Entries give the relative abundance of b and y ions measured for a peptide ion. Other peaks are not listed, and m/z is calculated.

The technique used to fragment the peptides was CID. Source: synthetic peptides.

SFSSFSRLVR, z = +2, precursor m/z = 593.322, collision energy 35
- 175.1190 (23) y1
- 235.1077 (20) b2
- 274.1874 (7) y2
- 315.7059 (3) y5 2+
- 322.1397 (7) b3
- 387.2714 (13) y3
- 389.2401 (7) y6 2+
- 400.1903 (1) b7 2+
- 409.1718 (1) b4
- 432.7561 (9) y7 2+
- 456.7323 (2) b8 2+
- 476.2722 (17) y8 2+
- 506.2665 (2) b9 2+
- 543.3726 (6) y4
- 549.8063 (8) y9 2+
- 630.4045 (5) y5
- 643.2722 (2) b6
- 777.4730 (6) y6
- 799.3734 (13) b7
- 864.5050 (3) y7
- 912.4574 (18) b8
- 951.5370 (6) y8
- 1011.5258 (100) b9

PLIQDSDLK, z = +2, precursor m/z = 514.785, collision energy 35
- 211.1441 (26) b2
- 260.1969 (53) y2
- 324.2282 (8) b3
- 409.7163 (3) y7 2+
- 452.2867 (7) b4
- 462.2558 (17) y4
- 567.3137 (17) b5
- 577.2828 (12) y5
- 705.3414 (29) y6
- 769.3727 (100) b7
- 818.4254 (80) y7
- 882.4567 (4) b8
- 931.5095 (11) y8

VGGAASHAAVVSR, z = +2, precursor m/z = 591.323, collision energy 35
- 175.1190 (3) y1
- 214.1186 (5) b3
- 262.1510 (11) y2
- 285.1557 (6) b4
- 326.1641 (4) b8 2+
- 356.1928 (7) b5
- 361.2194 (24) y3
- 370.2141 (13) y7 2+
- 411.2169 (2) b10 2+
- 413.7301 (15) y8 2+
- 443.2249 (3) b6
- 449.2487 (19) y9 2+
- 460.2878 (25) y4
- 484.7672 (22) y10 2+
- 504.2671 (7) b12 2+
- 513.2780 (60) y11 2+
- 531.3250 (51) y5
- 541.7887 (100) y12 2+
- 580.2838 (25) b7
- 602.3621 (65) y6
- 651.3209 (26) b8
- 722.3580 (19) b9
- 739.4210 (74) y7
- 821.4265 (25) b10
- 826.4530 (74) y8
- 897.4901 (34) y9
- 920.4948 (14) b11
- 968.5272 (4) y10
- 1007.5269 (5) b12
- 1025.5487 (3) y11

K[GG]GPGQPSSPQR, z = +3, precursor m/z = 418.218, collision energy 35
- 200.6188 (3) y3 2+
- 244.1348 (2) y4 2+
- 291.6534 (55) b5 2+
- 300.1666 (4) b2
- 336.1772 (100) y6 2+
- 340.1797 (9) b6 2+
- 383.6957 (29) b7 2+
- 400.2303 (30) y3
- 427.2118 (6) b8 2+
- 454.2408 (3) b4
- 477.2436 (1) y9 2+
- 487.2623 (18) y4
- 539.7675 (1) b10 2+
- 574.2944 (4) y5
- 582.2994 (50) b5
- 671.3471 (32) y6

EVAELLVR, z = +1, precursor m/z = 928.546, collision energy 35
- 300.1554 (2) b3
- 387.2714 (4) y3
- 429.1980 (6) b4
- 500.3555 (100) y4
- 542.2820 (22) b5
- 629.3981 (10) y5
- 655.3661 (22) b6
- 700.4352 (8) y6
- 754.4345 (5) b7
- 799.5036 (72) y7

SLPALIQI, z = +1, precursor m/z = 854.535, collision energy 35
- 369.2133 (2) b4
- 373.2445 (2) y3
- 482.2973 (21) b5
- 486.3286 (3) y4
- 595.3813 (57) b6
- 654.4185 (100) y6
- 723.4399 (35) b7

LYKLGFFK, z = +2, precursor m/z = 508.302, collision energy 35
- 147.1128 (1) y1
- 249.6392 (50) y4 2+
- 277.1547 (14) b2
- 294.1812 (5) y2
- 361.7154 (8) b6 2+
- 370.2287 (25) y6 2+
- 405.2496 (5) b3
- 441.2496 (4) y3
- 451.7604 (31) y7 2+
- 498.2711 (37) y4
- 518.3337 (16) b4
- 575.3552 (3) b5
- 611.3552 (66) y5
- 722.4236 (8) b6
- 739.4501 (100) y6
- 869.4920 (10) b7
- 902.5134 (14) y7

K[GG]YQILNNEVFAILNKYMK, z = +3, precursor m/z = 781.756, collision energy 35
- 278.1533 (6) y2
- 324.1792 (6) b4 2+
- 342.1809 (8) y5 2+
- 380.7213 (8) b5 2+
- 398.7229 (27) y6 2+
- 406.2085 (28) b2
- 437.7427 (5) b6 2+
- 441.2166 (15) y3
- 455.2650 (8) y7 2+
- 490.7835 (6) y8 2+
- 494.7642 (18) b7 2+
- 534.2671 (29) b3
- 559.2855 (16) b8 2+
- 564.3177 (19) y9 2+
- 569.3116 (8) y4
- 608.8196 (13) b9 2+
- 613.8519 (12) y10 2+
- 647.3511 (38) b4
- 678.3732 (19) y11 2+
- 682.3539 (18) b10 2+
- 683.3545 (30) y5
- 717.8724 (18) b11 2+
- 735.3947 (26) y12 2+
- 760.4352 (49) b5
- 792.4161 (11) y13 2+
- 796.4386 (30) y6
- 830.9565 (10) b13 2+
- 848.9582 (87) y14 2+
- 874.4781 (11) b6
- 905.5002 (87) y15 2+
- 909.5226 (26) y7
- 952.0255 (10) b15 2+
- 969.5295 (71) y16 2+
- 980.5598 (24) y8
- 988.5211 (9) b7
- 1033.5571 (30) b16 2+
- 1051.0612 (100) y17 2+
- 1099.0774 (18) b17 2+
- 1117.5636 (11) b8
- 1127.6282 (41) y9
- 1216.6321 (9) b9
- 1226.6965 (10) y10
- 1355.7391 (2) y11
- 1363.7004 (2) b10
- 1434.7375 (6) b11
- 1469.7821 (1) y12
- 1547.8217 (3) b12
- 1583.8251 (1) y13

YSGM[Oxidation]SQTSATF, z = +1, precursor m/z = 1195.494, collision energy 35
- 455.1595 (8) b4
- 526.2507 (8) y5
- 542.1915 (6) b5
- 654.3093 (12) y6
- 670.2501 (37) b6
- 741.3414 (18) y7
- 771.2978 (41) b7
- 858.3298 (31) b8
- 888.3768 (4) y8
- 929.3669 (98) b9
- 945.3982 (27) y9
- 1030.4146 (100) b10
- 1032.4303 (6) y10

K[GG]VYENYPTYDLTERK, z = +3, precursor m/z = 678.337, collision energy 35
- 303.2139 (5) y2
- 323.6978 (5) y5 2+
- 342.2136 (11) b2
- 381.2112 (1) y6 2+
- 432.2565 (2) y3
- 462.7429 (5) y7 2+
- 504.7429 (1) b7 2+
- 505.2769 (8) b3
- 513.2667 (2) y8 2+
- 533.3042 (9) y4
- 555.2667 (1) b8 2+
- 561.7931 (29) y9 2+
- 634.3195 (10) b4
- 636.7984 (2) b9 2+
- 643.3248 (6) y10 2+
- 646.3882 (13) y5
- 694.3119 (1) b10 2+
- 700.3463 (10) y11 2+
- 748.3624 (7) b5
- 761.4152 (11) y6
- 764.8676 (14) y12 2+
- 801.3777 (2) b12 2+
- 846.3992 (100) y13 2+
- 865.8990 (2) b13 2+
- 895.9334 (10) y14 2+
- 911.4258 (15) b6
- 924.4785 (7) y7
- 943.9496 (4) b14 2+
- 1025.5262 (5) y8
- 1109.5262 (2) b8
- 1122.5790 (15) y9
- 1387.6165 (2) b10

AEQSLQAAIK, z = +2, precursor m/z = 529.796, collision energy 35
- 201.0870 (22) b2
- 260.1969 (20) y2
- 329.1456 (17) b3
- 331.2340 (15) y3
- 402.2711 (25) y4
- 416.1776 (13) b4
- 429.7558 (100) y8 2+
- 494.2771 (17) y9 2+
- 643.4138 (21) y6
- 657.3203 (12) b6
- 728.3574 (11) b7
- 730.4457 (63) y7
- 799.3945 (23) b8
- 858.5043 (54) y8
- 912.4785 (46) b9